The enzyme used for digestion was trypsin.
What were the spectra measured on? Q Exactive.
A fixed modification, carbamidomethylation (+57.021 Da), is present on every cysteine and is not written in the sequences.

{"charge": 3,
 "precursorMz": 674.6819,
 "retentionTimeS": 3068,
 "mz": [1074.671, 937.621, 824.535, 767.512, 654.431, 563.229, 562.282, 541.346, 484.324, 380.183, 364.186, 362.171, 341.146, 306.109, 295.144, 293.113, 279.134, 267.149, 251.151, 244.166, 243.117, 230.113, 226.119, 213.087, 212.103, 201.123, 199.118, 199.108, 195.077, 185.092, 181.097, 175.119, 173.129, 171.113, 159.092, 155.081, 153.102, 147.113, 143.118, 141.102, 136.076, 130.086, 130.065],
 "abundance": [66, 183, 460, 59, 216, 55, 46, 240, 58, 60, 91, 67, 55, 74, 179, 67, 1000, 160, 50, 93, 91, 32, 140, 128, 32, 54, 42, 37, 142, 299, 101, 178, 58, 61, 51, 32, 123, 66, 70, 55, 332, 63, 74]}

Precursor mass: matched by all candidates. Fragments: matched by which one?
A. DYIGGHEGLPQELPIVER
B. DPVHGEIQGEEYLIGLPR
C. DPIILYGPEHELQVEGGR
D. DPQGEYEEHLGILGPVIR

The answer is DPQGEYEEHLGILGPVIR, option D.

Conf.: 0.99
Identified fragments: 824.535 (y_8) | 136.076 (imm Y) | 185.092 (a_2) | 541.346 (y_5) | 654.431 (y_6) | 937.621 (y_9) | 175.119 (y_1) | 195.077 (b_2-H2O) | 226.119 (internal PQ) | 213.087 (b_2) | 143.118 (internal LG-CO) | 293.113 (internal EY) | 1074.671 (y_10) | 171.113 (internal LG) | 767.512 (y_7) | 484.324 (y_4) | 341.146 (b_3) | 251.151 (internal HL) | 155.081 (internal GP)